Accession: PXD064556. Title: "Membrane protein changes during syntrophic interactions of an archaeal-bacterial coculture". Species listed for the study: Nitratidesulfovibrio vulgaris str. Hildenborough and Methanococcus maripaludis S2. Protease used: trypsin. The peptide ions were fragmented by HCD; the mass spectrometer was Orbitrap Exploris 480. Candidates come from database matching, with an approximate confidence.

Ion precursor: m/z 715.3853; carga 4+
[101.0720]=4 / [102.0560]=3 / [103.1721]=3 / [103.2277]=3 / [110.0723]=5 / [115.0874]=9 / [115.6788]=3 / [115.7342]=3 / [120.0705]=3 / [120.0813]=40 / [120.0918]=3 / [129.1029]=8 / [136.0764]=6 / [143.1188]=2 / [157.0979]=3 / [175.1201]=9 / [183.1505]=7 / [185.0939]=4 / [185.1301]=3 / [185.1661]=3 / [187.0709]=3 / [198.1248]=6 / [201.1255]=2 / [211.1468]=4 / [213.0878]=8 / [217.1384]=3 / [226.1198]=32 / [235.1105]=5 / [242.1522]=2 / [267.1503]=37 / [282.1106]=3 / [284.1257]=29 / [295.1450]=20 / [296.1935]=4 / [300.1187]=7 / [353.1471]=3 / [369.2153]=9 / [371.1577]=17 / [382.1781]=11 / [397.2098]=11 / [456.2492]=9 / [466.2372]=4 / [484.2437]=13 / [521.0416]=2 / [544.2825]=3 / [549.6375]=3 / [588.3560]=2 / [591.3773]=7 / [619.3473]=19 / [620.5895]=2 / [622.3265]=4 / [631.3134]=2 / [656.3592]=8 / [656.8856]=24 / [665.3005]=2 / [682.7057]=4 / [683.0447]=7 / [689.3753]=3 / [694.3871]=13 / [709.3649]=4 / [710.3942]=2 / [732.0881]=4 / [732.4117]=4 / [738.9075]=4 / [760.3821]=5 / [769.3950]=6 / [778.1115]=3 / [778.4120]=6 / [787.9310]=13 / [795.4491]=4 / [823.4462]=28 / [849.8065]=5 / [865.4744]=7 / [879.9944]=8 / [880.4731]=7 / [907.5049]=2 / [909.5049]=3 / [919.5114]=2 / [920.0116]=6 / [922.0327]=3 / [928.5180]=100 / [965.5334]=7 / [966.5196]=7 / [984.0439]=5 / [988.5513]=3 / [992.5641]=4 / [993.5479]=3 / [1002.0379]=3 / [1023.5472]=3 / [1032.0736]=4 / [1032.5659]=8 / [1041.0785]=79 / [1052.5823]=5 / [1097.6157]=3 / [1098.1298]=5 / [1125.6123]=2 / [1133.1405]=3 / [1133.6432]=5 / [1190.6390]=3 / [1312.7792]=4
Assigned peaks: {"y1 +R": 175.1201, "y4 +FLR": 591.3773, "y4^2": 296.1935, "y10^2": 588.3560, "y11 +H": 1312.7792, "y11^2": 656.8856, "y13^2 +FD": 787.9310, "y14^2 +A": 823.4462, "y15^2 +I": 879.9944, "y16^2 +P": 928.5180, "y16^3": 619.3473, "y17^2 +Q": 992.5641, "y18^2 +P": 1041.0785, "y18^3": 694.3871, "y19^2 +L": 1097.6157, "y19^3": 732.0881, "y20^2 +A": 1133.1405, "y21^2 +D": 1190.6390, "b2 +FF": 295.1450, "b3 +S": 382.1781, "b6 +PDA": 665.3005, "y5-NH3": 689.3753, "y16-H2O^2": 919.5114, "y16-NH3^2": 920.0116, "y17-NH3^2": 984.0439, "y18-H2O^2": 1032.0736, "y18-NH3^2": 1032.5659, "b7-H2O": 760.3821, "a2": 267.1503, "internal-SP-CO": 157.0979, "internal-LP-CO": 183.1505, "internal-SP": 185.0939, "internal-AL": 185.1301, "internal-DA": 187.0709, "internal-PQ-CO": 198.1248, "internal-LP": 211.1468, "internal-PD": 213.0878, "internal-PQ": 226.1198, "internal-FS": 235.1105, "internal-SPD-H2O": 282.1106, "internal-PDA": 284.1257, "internal-SPD": 300.1187, "internal-SPDA": 371.1577, "internal-PDAL": 397.2098, "internal-PIAFD": 544.2825, "internal-PDALPQ": 622.3265, "imm Q": 101.0720, "imm H": 110.0723, "imm F": 120.0813, "y20^2+i": 1133.6432}
Candidate: FFSPDALPQPIAFDHATIIADFLRR - firm, 99%
Elemental formula: C135H200N34O35; Intensity explained: 74%; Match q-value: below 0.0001; From protein: MutT/nudix family protein (DVU_2245, Q729V3); Location: 109-133; Organism: Nitratidesulfovibrio vulgaris; Order taken from the database: F13-D14, A16-D21, F22-R24